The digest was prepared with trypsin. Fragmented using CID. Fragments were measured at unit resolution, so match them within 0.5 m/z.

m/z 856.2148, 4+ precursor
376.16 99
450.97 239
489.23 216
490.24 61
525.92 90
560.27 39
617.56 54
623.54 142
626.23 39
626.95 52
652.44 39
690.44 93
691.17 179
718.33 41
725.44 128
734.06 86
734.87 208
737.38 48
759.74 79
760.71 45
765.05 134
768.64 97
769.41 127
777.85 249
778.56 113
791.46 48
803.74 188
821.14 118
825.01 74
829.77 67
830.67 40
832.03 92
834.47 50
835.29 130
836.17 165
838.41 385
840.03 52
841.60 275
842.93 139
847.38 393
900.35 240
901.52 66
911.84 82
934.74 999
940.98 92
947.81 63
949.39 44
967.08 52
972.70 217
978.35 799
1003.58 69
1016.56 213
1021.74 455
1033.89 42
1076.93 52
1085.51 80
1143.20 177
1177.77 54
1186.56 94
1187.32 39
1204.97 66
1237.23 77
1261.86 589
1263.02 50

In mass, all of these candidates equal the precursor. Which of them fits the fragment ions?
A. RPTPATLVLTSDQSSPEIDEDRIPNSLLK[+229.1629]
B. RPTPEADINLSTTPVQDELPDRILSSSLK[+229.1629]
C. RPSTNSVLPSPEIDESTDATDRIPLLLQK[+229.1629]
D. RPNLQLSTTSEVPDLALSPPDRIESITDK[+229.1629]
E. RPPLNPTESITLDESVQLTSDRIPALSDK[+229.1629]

Result: A, RPTPATLVLTSDQSSPEIDEDRIPNSLLK[+229.1629].

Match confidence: high, 99%
Fragment assignments:
| m/z | ion |
|---|---|
| 376.16 | y1 |
| 450.97 | y6^2 |
| 489.23 | y2 |
| 490.24 | y2 isotope |
| 525.92 | b10^2 |
| 623.54 | y14^3 |
| 626.95 | b12^2 |
| 725.44 | b14-H2O^2 |
| 734.87 | b14^2 |
| 737.38 | b7 |
| 765.05 | y11^2 |
| 777.85 | b15^2 |
| 791.46 | y19^3 |
| 836.17 | b8 |
| 841.60 | b23^3 |
| 900.35 | y6 |
| 901.52 | y6 isotope |
| 911.84 | b25^3 |
| 934.74 | y14^2 |
| 940.98 | b26^3 |
| 949.39 | b9 |
| 978.35 | y15^2 or b27^3 |
| 1021.74 | y16^2 |
| 1085.51 | y17^2 |
| 1143.20 | y18^2 |
| 1186.56 | y19^2 |
| 1204.97 | b22^2 |
| 1237.23 | y20^2 |
| 1261.86 | b23^2 |